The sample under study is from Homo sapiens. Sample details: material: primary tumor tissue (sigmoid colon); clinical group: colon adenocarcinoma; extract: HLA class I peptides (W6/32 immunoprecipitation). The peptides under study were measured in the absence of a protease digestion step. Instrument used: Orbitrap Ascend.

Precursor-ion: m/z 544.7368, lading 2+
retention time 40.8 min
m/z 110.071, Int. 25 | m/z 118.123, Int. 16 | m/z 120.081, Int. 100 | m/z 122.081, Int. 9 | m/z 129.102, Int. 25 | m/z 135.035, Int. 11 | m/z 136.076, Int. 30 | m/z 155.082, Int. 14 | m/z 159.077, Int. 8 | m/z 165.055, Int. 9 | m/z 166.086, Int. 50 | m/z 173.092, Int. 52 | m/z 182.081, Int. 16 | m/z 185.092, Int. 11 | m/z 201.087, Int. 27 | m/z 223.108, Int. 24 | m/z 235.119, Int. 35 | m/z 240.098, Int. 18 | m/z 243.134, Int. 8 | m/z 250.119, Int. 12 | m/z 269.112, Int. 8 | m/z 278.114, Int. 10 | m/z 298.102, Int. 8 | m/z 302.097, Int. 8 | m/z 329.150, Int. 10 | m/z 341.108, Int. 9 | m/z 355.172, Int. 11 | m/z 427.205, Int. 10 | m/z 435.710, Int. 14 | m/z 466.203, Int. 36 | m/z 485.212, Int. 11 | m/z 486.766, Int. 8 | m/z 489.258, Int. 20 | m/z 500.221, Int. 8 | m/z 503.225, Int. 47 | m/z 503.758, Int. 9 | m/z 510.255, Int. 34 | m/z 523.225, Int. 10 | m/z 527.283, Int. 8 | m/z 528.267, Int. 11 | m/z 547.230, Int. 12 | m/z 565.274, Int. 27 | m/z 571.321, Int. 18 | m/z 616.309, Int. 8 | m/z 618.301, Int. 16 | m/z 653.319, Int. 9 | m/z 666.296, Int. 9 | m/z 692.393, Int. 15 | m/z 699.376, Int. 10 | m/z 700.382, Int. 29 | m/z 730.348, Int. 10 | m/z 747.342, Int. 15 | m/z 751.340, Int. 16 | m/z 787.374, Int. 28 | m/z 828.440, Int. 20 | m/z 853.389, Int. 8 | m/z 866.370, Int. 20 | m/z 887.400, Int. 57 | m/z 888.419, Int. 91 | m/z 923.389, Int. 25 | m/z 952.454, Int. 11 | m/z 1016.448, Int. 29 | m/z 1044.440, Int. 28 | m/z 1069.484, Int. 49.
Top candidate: AEHQVGEDGF
Probability: 0.95
Modified residues: none; Formula: C46H65N13O18; Precursor error: +1.8 ppm; Matched intensity: 30%; Bond coverage: 6 of 9; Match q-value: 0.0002; Stretches of unproven order: A1-E2, H3-Q4, G6-E7
Peak annotations: 110.07: imm. H, 120.08: imm. F, 166.09: y1, 173.09: a2, 201.09: b2, 223.11: y2, 302.10: int(GED), 466.20: b4, 565.27: b5, 751.34: b7, 866.37: b8, 923.39: b9
Likely also present: AETGNLPHSY [z=2] - 182.08: y1, 269.11: y2, 503.23: y4, 616.31: y5, 730.35: y6, 787.37: y7, 888.42: y8